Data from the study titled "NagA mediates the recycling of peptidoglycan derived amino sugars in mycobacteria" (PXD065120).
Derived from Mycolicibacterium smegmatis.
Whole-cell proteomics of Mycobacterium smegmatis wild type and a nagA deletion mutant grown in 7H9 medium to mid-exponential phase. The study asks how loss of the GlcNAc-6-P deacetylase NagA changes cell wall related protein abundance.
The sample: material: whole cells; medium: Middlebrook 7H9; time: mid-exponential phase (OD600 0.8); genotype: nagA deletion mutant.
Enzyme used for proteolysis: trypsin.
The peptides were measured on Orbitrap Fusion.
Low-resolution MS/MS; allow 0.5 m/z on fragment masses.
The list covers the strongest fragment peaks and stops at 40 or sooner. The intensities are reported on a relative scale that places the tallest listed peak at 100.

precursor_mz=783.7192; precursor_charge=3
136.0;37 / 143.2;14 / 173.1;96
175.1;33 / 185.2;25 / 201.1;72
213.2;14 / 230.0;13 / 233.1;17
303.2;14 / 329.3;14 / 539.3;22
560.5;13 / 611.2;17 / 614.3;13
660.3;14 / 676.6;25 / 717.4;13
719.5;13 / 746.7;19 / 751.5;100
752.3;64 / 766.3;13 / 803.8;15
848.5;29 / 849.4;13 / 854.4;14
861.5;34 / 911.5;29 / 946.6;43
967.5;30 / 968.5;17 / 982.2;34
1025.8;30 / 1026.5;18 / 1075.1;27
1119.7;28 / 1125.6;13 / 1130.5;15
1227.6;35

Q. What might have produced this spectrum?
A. TVVSAAVDDGDAEGVDATHHVKR
How sure: very strong
Lower-ranked matches: -

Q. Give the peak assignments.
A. 751.5 -> b16++, 173.1 -> a2+, 201.1 -> b2+, 946.6 -> y18++, 982.2 -> y19++, 861.5 -> y16++, 175.1 -> y1+, 1025.8 -> y20++, 848.5 -> y7+, 1119.7 -> y10+, 1075.1 -> y21++, 539.3 -> y4+, 746.7 -> y14++, 803.8 -> y15++, 303.2 -> y2+, 660.3 -> y12++, 849.4 -> y7+ isotope, 560.5 -> y10++

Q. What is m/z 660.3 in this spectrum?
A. m/z: 660.3 | Ion: y12++ | Description: the last 12 residues (AEGVDATHHVKR), charge 2+

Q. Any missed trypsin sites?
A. Yes: after K22 (1 in all).